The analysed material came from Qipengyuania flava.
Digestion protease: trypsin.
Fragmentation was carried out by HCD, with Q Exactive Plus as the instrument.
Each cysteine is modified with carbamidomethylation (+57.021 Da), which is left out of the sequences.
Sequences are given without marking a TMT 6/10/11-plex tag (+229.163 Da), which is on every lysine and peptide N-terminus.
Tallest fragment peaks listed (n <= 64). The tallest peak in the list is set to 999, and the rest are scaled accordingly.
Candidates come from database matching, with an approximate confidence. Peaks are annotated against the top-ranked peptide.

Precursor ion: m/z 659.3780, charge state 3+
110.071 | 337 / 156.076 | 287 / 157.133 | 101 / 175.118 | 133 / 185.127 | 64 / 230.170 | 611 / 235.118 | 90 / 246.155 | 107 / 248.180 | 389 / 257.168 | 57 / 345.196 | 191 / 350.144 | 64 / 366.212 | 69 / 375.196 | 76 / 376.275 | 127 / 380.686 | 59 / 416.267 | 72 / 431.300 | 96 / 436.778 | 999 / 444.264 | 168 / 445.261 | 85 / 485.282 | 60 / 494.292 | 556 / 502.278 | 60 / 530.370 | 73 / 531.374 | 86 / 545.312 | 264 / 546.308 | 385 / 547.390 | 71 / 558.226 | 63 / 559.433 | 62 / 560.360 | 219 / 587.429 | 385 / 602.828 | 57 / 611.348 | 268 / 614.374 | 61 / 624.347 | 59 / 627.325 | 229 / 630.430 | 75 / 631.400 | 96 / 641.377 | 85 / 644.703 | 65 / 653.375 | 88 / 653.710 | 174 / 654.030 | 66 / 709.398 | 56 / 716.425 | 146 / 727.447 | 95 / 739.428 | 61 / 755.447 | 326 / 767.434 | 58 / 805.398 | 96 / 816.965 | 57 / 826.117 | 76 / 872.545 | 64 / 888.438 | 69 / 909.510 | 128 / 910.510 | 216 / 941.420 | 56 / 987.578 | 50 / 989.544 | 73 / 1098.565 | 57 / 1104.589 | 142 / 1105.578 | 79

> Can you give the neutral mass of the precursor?
1975.112 Da, which is the difference m/z − 1.00728 multiplied by 3.

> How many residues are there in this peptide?
Number of residues: 14.

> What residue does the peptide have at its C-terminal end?
That is lysine (K).

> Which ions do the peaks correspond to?
376.275 [y1 +K] | 560.360 [y3 +PS] | 872.545 [y6 +GVR] | 436.778 [y6 2+] | 987.578 [y7 +N[Deamidated]] | 494.292 [y7 2+] | 611.348 [y9 2+ +PH] | 345.196 [b1 +D] | 444.264 [b2 +V] | 545.312 [b3 +T] | 755.447 [b5 +PI] | 1104.589 [b8 +PHN[Deamidated]] | 485.282 [y7-H2O 2+] | 602.828 [y9-NH3 2+] | 624.347 [b4-H2O] | 416.267 [a2] | 653.375 [precursor-H2O 3+] | 653.710 [precursor-NH3 3+] | 235.118 [int(PH)] | 350.144 [int(PHN[Deamidated])] | 110.071 [immonium H] | 230.170 [intact tag]

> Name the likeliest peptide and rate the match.
  DVTPIPHN[Deamidated]GVRPSK, fairly confident, 90%